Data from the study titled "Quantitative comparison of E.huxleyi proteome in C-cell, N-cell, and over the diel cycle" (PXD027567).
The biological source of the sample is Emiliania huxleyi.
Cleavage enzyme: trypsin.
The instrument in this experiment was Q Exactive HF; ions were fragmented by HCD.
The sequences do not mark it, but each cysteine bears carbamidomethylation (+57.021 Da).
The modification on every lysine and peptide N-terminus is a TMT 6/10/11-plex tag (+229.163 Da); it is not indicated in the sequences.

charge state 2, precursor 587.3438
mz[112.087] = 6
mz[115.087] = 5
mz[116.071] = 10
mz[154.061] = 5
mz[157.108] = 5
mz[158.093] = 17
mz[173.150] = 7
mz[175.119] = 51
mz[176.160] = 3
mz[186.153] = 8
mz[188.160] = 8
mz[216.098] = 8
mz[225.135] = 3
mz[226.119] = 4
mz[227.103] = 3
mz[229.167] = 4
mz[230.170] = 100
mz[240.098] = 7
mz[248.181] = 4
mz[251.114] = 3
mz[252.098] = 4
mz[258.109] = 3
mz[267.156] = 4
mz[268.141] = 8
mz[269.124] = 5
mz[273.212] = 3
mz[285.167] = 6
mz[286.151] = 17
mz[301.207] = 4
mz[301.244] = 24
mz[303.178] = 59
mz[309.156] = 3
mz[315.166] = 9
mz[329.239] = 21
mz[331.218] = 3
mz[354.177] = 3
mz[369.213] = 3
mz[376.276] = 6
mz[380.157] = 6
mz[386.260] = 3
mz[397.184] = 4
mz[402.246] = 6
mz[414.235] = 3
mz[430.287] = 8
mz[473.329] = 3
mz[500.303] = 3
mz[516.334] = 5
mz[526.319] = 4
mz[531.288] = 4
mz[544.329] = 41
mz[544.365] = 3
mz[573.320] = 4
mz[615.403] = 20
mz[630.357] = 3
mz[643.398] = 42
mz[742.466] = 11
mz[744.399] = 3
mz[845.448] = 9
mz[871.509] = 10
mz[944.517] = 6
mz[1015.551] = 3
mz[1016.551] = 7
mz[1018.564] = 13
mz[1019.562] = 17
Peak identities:
112.087 imm(R-NH3)
157.108 y1-H2O
158.093 y1-NH3
175.119 y1
216.098 TN internal
230.170 whole tag
240.098 EQ-H2O internal
258.109 EQ internal
285.167 y2-H2O
286.151 y2-NH3
301.244 a1
303.178 y2
315.166 TNV internal
329.239 b1
414.235 TNVV internal
430.287 b2
516.334 a3
526.319 b3-H2O
531.288 y4
544.329 b3
615.403 a4
630.357 y5
643.398 b4
742.466 b5
744.399 y6
845.448 y7
871.509 b6
Hits:
* VTNVVEQR - 99%
Modifications: only the fixed ones; Elemental formula: C47[13C]4H89N14[15N]O16; Calculated monoisotopic mass: 1172.6716 Da; Error: +1.2 ppm; Explained intensity: 73%; Bonds covered: 7 of 7; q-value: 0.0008; Order not shown by the fragments: none